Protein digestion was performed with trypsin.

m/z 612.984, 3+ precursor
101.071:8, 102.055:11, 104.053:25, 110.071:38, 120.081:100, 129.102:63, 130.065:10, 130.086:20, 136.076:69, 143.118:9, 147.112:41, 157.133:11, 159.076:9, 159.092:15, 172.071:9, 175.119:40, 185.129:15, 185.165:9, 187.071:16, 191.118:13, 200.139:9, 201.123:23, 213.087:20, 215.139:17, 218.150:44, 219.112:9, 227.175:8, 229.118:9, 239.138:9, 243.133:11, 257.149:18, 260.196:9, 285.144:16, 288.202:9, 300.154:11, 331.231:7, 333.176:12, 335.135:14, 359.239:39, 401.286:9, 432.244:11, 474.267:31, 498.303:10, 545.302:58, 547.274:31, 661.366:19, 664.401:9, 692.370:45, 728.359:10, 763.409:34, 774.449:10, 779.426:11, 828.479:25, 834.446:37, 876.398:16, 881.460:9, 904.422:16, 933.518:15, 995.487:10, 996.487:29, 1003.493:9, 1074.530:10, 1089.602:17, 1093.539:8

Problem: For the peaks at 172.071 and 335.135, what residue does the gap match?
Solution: Spacing 163.064 -> tyrosine (Y), residue mass 163.063.

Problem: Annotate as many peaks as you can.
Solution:
y1+: 175.119
y2+: 288.202
y3+: 359.239
y4+: 474.267
y5+: 545.302
y6+: 692.370
y7+: 763.409
y8+: 834.446
y9+: 933.518
y11+: 1089.602
b2+: 172.071
b3+: 335.135
b8+: 904.422
b9+: 1003.493
b10+: 1074.530
int(AL-CO): 157.133
int(AD-CO): 159.076
int(AL): 185.129
int(AD): 187.071
int(AF-CO): 191.118
int(AF): 219.112
int(DAL): 300.154
imm. H: 110.071
imm. F: 120.081
imm. Y: 136.076

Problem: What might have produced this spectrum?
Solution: {"NGYLYHGVVAAFADALR": 0.99}